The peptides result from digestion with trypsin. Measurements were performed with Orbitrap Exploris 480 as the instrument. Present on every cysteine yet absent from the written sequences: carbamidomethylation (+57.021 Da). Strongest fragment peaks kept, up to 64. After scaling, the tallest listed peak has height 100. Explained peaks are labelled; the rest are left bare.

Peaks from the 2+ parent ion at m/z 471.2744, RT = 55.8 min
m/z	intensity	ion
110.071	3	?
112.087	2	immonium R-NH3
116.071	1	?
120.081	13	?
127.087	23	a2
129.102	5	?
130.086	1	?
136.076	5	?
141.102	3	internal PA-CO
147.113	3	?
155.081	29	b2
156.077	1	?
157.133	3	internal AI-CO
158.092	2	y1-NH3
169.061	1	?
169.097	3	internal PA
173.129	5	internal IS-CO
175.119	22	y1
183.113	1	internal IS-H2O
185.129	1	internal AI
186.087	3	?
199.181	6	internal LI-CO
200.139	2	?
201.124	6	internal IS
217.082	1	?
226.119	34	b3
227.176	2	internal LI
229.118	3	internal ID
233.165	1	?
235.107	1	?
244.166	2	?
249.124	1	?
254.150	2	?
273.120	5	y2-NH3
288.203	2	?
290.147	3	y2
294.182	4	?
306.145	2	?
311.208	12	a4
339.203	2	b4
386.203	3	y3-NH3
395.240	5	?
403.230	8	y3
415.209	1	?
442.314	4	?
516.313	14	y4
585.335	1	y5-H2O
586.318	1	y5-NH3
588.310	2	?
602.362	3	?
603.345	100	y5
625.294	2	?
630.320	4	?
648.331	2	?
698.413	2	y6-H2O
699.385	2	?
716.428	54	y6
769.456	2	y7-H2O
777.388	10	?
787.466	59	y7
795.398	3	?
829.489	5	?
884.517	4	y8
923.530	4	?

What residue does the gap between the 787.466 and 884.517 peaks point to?
The separation is 97.051, consistent with proline (P) at residue mass 97.053.

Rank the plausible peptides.
* GPAISLIDR (very high, 99%)